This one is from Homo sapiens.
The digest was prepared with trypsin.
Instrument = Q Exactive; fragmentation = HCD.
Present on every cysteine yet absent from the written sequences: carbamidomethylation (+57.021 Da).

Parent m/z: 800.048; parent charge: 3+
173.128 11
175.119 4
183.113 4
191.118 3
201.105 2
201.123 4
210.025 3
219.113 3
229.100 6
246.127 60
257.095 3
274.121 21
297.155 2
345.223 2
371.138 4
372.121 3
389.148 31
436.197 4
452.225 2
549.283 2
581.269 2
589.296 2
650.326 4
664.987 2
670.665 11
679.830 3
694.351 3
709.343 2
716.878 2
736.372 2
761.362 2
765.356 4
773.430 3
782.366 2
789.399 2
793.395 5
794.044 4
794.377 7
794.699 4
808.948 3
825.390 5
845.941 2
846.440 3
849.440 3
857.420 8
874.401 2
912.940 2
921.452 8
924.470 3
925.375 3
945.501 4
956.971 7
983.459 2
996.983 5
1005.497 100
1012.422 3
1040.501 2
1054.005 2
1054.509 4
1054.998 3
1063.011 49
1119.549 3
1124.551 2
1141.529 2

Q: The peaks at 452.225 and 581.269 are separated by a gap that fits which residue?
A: The two peaks differ by 129.044; this matches glutamate (E), residue mass 129.043.

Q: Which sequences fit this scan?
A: CLDPAQQNLYRDVMLENYR [0.99]

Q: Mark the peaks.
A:
y16++ 1005.50
a2 246.13
y17++ 1063.01
b3 389.15
b2 274.12
y16+++ 670.67
y14++ 921.45
y13++ 857.42
parent-NH3+++ 794.38
y15++ 956.97
y6 825.39
y16-NH3++ 996.98
y12++ 793.40
y1 175.12
b3-H2O 371.14
parent-H2O+++ 794.04
y18++ 1119.55
y7 924.47
y10++ 679.83
y5 694.35
y3 452.23
y14-NH3++ 912.94
y9-H2O++ 589.30
y11++ 736.37
y17-H2O++ 1054.01
int(PAQ) 297.16
y4 581.27